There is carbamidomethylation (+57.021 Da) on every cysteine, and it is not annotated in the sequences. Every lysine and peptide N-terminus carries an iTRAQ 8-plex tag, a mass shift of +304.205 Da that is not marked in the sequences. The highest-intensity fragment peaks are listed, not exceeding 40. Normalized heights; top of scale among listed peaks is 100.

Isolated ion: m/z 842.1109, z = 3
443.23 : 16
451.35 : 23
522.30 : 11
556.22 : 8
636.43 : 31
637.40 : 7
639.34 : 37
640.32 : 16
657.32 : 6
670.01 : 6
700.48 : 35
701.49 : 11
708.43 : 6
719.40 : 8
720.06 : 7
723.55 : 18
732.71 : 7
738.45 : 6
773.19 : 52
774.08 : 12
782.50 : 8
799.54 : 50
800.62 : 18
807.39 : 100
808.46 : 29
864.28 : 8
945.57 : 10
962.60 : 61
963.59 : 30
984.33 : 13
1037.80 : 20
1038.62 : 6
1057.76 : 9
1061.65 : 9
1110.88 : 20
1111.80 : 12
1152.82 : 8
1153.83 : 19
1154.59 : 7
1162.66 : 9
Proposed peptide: none found

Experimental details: The biological source of the sample is Rattus rattus. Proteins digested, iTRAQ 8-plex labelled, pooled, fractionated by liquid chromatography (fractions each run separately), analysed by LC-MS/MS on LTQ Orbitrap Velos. Recorded for this sample: material: INS-1E insulinoma cells; strain: INS-1E. Enzyme used for proteolysis: trypsin. Acquired on LTQ Orbitrap Velos with CID. Fragment masses are of low resolution, good to about 0.5 m/z.